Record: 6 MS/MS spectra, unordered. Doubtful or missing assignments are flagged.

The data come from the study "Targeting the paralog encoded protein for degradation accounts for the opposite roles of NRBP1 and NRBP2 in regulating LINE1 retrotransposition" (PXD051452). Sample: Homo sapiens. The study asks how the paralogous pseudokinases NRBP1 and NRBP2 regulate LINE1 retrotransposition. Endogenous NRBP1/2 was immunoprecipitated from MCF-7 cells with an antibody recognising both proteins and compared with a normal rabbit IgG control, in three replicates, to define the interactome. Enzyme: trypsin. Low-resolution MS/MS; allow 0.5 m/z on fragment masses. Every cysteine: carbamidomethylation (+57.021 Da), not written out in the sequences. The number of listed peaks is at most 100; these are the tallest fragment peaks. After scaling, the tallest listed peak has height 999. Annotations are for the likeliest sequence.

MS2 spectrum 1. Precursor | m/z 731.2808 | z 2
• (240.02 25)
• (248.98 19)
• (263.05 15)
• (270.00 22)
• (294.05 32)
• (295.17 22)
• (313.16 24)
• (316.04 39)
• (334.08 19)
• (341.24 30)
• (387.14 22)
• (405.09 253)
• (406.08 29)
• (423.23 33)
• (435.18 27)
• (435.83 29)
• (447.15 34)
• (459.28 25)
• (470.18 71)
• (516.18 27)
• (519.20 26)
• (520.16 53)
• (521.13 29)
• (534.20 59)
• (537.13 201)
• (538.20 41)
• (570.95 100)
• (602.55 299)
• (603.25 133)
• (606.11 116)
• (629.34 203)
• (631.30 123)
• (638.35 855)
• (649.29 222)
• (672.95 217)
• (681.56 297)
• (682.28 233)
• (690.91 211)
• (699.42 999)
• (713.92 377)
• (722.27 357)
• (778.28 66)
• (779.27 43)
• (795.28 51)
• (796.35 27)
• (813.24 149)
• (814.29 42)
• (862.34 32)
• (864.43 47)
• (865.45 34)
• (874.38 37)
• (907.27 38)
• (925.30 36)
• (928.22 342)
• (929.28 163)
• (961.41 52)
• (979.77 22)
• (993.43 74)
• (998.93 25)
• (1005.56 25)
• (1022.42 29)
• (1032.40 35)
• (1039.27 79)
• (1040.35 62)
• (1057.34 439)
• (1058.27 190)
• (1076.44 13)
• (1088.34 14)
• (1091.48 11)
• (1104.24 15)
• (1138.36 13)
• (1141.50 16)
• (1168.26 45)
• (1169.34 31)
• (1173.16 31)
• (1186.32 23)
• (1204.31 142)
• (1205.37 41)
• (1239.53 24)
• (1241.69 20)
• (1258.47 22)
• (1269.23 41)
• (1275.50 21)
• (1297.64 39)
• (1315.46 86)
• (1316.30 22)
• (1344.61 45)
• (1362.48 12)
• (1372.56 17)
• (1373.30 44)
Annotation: 240.02 b3-H2O+, 387.14 b4-H2O+, 405.09 b4+, 406.08 b4+ M+1, 516.18 b5-H2O+, 521.13 y4+, 534.20 b5+, 602.55 y9++, 629.34 y10-H2O++, 631.30 b6-H2O+, 638.35 y10++, 649.29 b6+, 672.95 y11-H2O++, 681.56 y11++, 722.27 parent-H2O++, 778.28 b7+, 795.28 y6-H2O+, 796.35 y6-H2O+ M+1, 813.24 y6+, 814.29 y6+ M+1, 928.22 y7+, 929.28 y7+ M+1, 1039.27 y8-H2O+, 1057.34 y8+, 1058.27 y8+ M+1, 1186.32 y9-H2O+, 1204.31 y9+, 1205.37 y9+ M+1, 1275.50 y10+, 1315.46 b11+, 1316.30 b11+ M+1
Rank 1: VSAM(ox)EDEM(diox)NEMK
Match probability: 80%
Could also be: VSAM(ox)EDEMNEM(diox)K, 10%
Too few site-determining ions to place the modification firmly.

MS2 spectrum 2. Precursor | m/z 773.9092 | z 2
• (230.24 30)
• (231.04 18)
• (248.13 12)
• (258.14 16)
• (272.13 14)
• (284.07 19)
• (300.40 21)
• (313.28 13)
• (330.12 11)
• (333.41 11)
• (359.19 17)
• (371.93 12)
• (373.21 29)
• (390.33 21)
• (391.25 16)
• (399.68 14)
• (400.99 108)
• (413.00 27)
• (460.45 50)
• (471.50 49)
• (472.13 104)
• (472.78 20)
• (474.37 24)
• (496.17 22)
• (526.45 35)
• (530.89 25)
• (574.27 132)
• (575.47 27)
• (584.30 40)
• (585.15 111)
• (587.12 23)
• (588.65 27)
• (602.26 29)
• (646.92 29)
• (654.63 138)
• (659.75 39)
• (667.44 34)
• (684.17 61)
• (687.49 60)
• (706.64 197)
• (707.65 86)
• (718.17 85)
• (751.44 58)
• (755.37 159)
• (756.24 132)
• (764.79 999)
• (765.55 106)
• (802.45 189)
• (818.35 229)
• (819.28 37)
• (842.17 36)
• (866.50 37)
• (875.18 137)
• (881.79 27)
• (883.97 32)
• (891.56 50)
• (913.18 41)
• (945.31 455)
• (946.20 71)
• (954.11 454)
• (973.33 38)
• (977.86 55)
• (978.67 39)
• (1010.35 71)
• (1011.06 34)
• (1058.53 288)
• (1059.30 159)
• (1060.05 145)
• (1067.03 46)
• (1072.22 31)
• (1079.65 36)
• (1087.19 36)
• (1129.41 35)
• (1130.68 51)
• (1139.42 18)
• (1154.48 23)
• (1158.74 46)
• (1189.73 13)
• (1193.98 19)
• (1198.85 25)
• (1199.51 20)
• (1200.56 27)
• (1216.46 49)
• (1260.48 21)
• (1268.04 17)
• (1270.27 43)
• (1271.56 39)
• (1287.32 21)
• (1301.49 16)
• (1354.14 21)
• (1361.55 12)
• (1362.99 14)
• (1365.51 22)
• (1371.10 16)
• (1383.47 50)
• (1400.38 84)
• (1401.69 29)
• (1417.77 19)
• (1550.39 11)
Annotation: 390.33 a4+, 400.99 b4-NH3+, 472.13 b5-NH3+, 574.27 y5+, 575.47 y5+ M+1, 584.30 b6-H2O+, 585.15 b6-NH3+, 602.26 b6+, 687.49 y6+, 764.79 parent-H2O++, 802.45 y7+, 945.31 y8+, 946.20 y8+ M+1, 973.33 b9+, 1058.53 y9+, 1199.51 b11-NH3+, 1200.56 y11+, 1216.46 b11+, 1271.56 y12+, 1401.69 y13-NH3+
Rank 1: QFAAALE(me)DLNEAIK
Match probability: 90%
PTMs: methylation on E7
Calculated monoisotopic mass: 1545.8039 Da
Precursor mass error: -0.0 ppm
Bonds covered: 8 of 13

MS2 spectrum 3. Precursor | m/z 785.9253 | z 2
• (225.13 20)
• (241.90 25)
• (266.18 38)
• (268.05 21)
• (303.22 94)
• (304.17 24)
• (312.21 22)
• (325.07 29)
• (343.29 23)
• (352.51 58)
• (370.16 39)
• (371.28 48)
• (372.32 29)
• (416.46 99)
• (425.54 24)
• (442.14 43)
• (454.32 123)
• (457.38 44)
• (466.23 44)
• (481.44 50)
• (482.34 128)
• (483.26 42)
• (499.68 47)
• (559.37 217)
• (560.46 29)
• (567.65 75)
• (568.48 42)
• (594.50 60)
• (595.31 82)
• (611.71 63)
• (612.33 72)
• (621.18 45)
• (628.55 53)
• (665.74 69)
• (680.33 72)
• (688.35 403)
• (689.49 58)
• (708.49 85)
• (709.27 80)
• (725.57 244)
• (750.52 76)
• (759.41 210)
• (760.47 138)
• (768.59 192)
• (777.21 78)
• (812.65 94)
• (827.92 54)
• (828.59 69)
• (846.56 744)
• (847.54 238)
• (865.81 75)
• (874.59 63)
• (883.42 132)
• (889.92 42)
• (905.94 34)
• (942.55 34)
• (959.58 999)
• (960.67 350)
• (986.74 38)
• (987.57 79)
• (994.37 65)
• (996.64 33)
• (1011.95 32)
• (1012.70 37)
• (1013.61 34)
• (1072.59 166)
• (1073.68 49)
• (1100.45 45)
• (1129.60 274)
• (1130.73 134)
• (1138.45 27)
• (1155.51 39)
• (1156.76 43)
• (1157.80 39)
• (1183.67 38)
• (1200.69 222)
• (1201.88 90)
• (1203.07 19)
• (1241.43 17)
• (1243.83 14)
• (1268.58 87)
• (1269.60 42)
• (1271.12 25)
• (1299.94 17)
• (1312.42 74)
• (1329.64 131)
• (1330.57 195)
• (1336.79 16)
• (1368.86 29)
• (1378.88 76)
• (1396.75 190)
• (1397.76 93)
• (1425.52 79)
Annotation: 225.13 b2-NH3+, 303.22 y2+, 343.29 a3+, 371.28 b3+, 416.46 y3+, 482.34 b5-NH3+, 483.26 b5-NH3+ M+1, 559.37 y4+, 560.46 y4+ M+1, 595.31 b6-NH3+, 612.33 b6+, 688.35 y5+, 689.49 y5+ M+1, 708.49 b7-NH3+, 725.57 b7+, 759.41 y6+, 846.56 y7+, 847.54 y7+ M+1, 883.42 b9+, 942.55 y8-NH3+, 959.58 y8+, 960.67 y8+ M+1, 1012.70 b10+, 1072.59 y9+, 1073.68 y9+ M+1, 1129.60 y10+, 1130.73 y10+ M+1, 1183.67 y11-NH3+, 1200.69 y11+, 1201.88 y11+ M+1, 1268.58 b12+, 1269.60 b12+ M+1, 1329.64 y12+, 1396.75 b13+, 1397.76 b13+ M+1
Rank 1: LQEAGILSAEE(me)LQR
Match probability: 90%
PTMs: methylation on E11
Calculated monoisotopic mass: 1569.8362 Da
Precursor mass error: -0.1 ppm
Bonds covered: 12 of 13

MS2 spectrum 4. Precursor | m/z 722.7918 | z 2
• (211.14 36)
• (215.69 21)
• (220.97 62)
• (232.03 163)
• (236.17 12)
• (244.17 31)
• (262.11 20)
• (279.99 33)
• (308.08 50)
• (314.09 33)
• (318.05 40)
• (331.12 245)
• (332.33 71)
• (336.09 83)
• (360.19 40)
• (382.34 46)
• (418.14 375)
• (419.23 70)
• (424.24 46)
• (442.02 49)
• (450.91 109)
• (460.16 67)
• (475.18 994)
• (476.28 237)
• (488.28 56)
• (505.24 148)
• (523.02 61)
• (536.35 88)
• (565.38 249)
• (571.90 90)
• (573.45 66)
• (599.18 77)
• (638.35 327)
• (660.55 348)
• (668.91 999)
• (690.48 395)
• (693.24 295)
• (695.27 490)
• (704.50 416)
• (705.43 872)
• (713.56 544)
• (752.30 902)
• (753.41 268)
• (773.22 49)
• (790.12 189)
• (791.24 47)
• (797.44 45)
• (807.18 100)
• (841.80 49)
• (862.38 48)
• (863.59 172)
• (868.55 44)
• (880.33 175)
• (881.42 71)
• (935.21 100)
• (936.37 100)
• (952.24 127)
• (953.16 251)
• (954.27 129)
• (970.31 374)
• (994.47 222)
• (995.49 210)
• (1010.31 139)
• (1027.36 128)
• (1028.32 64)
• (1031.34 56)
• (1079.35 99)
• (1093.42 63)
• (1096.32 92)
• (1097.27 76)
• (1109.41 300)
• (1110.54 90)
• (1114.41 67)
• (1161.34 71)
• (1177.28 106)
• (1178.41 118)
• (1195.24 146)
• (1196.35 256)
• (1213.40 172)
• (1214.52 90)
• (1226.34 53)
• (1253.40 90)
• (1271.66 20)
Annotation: 232.03 y2+, 308.08 a3+, 314.09 y3-NH3+, 318.05 b3-H2O+, 331.12 y3+, 336.09 b3+, 418.14 y4+, 419.23 y4+ M+1, 450.91 b4+, 475.18 y5+, 476.28 y5+ M+1, 638.35 y6+, 693.24 b6+, 695.27 y7+, 713.56 parent-H2O++, 752.30 y8+, 753.41 y8+ M+1, 790.12 b8-NH3+, 791.24 b8-NH3+ M+1, 807.18 b8+, 862.38 y9-H2O+, 880.33 y9+, 881.42 y9+ M+1, 952.24 b9-H2O+, 953.16 b9-NH3+, 954.27 b9-NH3+ M+1, 970.31 b9+, 994.47 y10+, 1010.31 b10-NH3+, 1027.36 b10+, 1028.32 b10+ M+1, 1096.32 b11-H2O+, 1109.41 y11+, 1110.54 y11+ M+1, 1114.41 b11+, 1196.35 b12-NH3+, 1213.40 b12+, 1214.52 b12+ M+1, 1253.40 b13-NH3+
Rank 1: DGM(diox)DNQGGYGSVGR
Match probability: 85%
PTMs: dioxidation on M3
Calculated monoisotopic mass: 1443.5685 Da
Precursor mass error: +0.4 ppm
Bonds covered: 10 of 13

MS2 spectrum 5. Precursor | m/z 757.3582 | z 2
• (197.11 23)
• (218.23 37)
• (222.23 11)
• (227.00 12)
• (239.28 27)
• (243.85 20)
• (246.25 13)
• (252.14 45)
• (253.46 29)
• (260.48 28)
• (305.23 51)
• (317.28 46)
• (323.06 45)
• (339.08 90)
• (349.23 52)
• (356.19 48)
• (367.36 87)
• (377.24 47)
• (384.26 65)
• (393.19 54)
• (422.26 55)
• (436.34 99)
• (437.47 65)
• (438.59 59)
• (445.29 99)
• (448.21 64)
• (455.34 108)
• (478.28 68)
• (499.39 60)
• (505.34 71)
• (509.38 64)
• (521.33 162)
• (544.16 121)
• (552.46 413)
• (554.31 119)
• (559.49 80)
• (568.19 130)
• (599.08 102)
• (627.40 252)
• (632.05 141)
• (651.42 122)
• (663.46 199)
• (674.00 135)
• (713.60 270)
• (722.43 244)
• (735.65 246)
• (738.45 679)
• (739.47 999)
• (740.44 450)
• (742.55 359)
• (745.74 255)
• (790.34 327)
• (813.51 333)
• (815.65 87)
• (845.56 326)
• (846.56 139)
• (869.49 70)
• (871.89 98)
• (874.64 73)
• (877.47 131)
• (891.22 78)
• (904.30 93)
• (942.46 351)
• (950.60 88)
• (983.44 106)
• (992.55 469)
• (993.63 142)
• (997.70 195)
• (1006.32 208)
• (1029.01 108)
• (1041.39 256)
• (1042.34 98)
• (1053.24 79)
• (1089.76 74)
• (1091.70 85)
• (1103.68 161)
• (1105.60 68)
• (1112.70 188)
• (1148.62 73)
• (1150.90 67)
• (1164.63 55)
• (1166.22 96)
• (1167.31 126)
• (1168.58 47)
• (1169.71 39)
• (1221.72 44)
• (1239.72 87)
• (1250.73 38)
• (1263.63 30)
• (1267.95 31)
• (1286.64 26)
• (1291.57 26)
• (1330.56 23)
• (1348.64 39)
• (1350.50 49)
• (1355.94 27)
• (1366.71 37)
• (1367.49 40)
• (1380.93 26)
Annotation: none
Rank 1: no peptide assigned

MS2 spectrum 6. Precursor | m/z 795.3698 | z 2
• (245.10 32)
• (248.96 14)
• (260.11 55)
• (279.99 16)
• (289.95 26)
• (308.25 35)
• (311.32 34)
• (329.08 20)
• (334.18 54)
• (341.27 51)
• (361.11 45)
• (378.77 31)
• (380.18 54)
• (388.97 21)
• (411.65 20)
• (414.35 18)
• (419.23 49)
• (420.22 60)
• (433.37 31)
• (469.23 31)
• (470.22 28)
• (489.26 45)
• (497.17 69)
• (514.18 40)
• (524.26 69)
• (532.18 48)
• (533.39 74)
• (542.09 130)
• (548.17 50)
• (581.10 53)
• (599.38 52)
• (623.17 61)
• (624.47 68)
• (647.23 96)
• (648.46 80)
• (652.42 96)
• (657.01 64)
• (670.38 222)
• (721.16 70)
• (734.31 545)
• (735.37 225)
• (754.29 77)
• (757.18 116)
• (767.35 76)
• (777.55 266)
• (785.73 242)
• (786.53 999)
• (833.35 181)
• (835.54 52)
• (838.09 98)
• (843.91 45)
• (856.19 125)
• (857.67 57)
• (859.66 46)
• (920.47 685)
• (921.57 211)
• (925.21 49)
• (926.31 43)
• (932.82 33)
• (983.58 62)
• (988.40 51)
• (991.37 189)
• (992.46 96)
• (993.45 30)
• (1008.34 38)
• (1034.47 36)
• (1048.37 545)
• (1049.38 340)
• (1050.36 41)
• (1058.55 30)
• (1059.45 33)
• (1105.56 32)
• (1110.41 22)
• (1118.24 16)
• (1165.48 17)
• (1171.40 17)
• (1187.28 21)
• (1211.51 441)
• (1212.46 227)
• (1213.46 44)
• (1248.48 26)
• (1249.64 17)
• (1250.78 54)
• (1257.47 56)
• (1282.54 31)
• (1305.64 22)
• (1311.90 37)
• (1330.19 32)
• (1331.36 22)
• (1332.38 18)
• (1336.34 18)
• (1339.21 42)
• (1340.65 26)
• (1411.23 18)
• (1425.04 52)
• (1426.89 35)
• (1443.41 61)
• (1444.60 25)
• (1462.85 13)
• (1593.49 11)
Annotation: 260.11 y2+, 289.95 b3-H2O+, 361.11 b4-H2O+, 524.26 b5-H2O+, 532.18 y4+, 542.09 b5+, 581.10 b6-H2O+, 647.23 y5+, 670.38 y13++, 734.31 y6+, 735.37 y6+ M+1, 757.18 b8+, 786.53 parent-H2O++, 833.35 y7+, 856.19 b9+, 920.47 y8+, 921.57 y8+ M+1, 991.37 y9+, 992.46 y9+ M+1, 1048.37 y10+, 1049.38 y10+ M+1, 1211.51 y11+, 1212.46 y11+ M+1, 1282.54 y12+
Rank 1: YSGAYGASVSDEE(me)LK
Match probability: 45%
Could also be: YSGAYGASVSDE(me)ELK, 45%
Too few site-determining ions to place the modification firmly.